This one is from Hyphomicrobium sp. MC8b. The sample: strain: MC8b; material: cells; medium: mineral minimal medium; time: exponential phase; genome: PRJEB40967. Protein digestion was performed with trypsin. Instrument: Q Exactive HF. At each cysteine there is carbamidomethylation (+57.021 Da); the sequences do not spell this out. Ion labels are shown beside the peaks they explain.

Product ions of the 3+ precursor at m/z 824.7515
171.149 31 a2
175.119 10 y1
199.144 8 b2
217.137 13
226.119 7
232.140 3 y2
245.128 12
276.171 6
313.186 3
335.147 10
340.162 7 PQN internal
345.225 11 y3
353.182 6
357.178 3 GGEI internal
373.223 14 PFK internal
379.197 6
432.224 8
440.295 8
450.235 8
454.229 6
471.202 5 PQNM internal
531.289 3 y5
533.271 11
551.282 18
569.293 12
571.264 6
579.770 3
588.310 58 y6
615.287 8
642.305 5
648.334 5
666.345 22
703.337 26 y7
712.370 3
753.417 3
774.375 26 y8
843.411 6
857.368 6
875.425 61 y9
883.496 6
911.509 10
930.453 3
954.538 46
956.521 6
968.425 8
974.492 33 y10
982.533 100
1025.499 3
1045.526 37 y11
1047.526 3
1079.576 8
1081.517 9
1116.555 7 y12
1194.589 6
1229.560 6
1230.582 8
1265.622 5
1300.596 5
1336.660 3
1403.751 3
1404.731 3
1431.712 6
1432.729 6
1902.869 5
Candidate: VVPFKPQNMSNNAAVTADGGEIGR - confident
Mods: none | Formula: C105H170N32O35S | Error: +4.0 ppm | Bonds covered: 12 of 23 | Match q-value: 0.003 | Residues the ladder does not order: P3-N12, G20-E21